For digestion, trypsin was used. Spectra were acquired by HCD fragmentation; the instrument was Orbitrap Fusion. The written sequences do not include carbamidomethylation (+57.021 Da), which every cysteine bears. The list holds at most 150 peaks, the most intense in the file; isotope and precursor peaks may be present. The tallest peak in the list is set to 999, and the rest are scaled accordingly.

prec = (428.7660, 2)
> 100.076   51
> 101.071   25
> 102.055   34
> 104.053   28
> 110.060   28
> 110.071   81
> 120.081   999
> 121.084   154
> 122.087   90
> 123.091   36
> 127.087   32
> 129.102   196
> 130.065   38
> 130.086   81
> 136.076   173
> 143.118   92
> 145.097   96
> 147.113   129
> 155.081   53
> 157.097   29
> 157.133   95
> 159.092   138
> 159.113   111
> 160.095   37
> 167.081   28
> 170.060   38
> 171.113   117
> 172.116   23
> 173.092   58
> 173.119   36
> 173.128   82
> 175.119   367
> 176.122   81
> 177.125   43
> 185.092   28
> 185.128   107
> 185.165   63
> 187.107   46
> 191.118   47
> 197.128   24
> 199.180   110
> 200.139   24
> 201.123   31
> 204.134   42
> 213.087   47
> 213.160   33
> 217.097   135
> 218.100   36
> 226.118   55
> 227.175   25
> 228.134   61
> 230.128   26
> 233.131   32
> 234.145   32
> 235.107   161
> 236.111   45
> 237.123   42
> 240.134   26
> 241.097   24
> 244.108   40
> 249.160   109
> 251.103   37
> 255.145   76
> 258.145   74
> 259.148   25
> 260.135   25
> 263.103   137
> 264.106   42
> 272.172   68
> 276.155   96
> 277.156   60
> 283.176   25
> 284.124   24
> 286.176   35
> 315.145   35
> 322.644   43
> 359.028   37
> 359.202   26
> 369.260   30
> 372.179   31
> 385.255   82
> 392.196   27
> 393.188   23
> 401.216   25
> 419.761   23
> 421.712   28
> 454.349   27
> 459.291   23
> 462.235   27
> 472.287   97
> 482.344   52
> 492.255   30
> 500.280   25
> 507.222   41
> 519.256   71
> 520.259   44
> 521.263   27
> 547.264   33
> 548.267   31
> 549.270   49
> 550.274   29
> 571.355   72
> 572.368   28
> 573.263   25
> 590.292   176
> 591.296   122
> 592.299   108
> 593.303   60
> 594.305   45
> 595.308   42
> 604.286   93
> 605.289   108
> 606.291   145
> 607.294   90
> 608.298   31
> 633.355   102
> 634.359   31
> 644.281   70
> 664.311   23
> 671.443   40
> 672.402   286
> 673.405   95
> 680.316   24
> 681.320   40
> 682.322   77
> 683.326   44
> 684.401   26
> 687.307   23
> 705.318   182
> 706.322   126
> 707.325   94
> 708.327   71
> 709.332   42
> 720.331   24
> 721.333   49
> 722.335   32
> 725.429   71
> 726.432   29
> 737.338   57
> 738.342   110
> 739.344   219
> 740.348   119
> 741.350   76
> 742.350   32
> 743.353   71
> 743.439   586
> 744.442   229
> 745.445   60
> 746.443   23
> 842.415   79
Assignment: IATVLSPR (confidence 50%); or ITAVLSPR (confidence 25%)
Two adjacent residues could be the other way round.
Observed mass: 855.517 Da
What each peak is, taking the likeliest candidate:
157.133 a2
175.119 y1
176.122 y1 isotope
185.128 b2
228.134 y4-17^2
255.145 y2-17
272.172 y2
286.176 b3
359.202 y3
419.761 p-18^2
472.287 y4
571.355 y5
672.402 y6
673.405 y6 isotope
725.429 y7-18
726.432 y7-18 isotope
743.439 y7
744.442 y7 isotope
745.445 y7 2nd isotope
746.443 y7 3rd isotope